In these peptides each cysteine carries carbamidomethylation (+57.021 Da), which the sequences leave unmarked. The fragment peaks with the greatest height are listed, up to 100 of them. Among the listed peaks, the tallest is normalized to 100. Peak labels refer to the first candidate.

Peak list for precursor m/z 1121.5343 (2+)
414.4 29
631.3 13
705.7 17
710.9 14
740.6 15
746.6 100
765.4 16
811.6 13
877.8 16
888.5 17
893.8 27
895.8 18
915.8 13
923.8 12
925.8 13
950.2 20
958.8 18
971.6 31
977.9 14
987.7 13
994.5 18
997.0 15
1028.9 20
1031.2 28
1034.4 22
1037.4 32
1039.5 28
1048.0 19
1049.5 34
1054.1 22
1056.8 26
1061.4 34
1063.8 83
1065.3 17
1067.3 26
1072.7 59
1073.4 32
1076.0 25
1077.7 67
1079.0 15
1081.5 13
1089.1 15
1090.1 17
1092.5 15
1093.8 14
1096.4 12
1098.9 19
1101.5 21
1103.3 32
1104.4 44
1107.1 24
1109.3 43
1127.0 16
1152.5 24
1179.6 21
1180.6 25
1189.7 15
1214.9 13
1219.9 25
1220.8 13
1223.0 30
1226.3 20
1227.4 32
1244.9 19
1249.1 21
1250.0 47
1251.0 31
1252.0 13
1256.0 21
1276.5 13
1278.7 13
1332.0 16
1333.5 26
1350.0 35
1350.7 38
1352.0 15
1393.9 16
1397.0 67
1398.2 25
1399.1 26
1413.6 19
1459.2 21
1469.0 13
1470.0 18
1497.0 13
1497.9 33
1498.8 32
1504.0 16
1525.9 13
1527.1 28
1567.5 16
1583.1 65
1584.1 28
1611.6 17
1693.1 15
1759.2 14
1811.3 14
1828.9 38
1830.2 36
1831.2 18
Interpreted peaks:
- 414.4: y4+
- 746.6: y8+
- 893.8: y9+
- 1063.8: y11+
- 1179.6: b11+
- 1250.0: y12+
- 1251.0: y12+ isotope
- 1350.0: b13+
- 1397.0: y13+
- 1398.2: y13+ isotope
- 1497.0: b14+
- 1525.9: y14+
- 1583.1: y15+
- 1584.1: y15+ isotope
- 1828.9: b18+
Candidate: MAAEADAGEFWGLFGGFAPIGK
Estimated confidence: highly likely
PTMs: none | Monoisotopic mass: 2241.0565 Da | Explained intensity: 25% | Backbone bonds with an ion: 8 of 21 | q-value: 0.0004 | Stretches of unproven order: M1-A7, G12-L13, G15-A18, P19-K22

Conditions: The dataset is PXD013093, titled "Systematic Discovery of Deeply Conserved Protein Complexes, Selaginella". The specimen is from Selaginella moellendorffii. The sample: run type: fraction series; material: green tissue; extract: native protein extract, size exclusion chromatography; fraction: SEC fraction 33. Proteins were cut into peptides with trypsin. Measurements were performed with Orbitrap Fusion Lumos as the instrument. Fragments were measured at unit resolution, so match them within 0.5 m/z.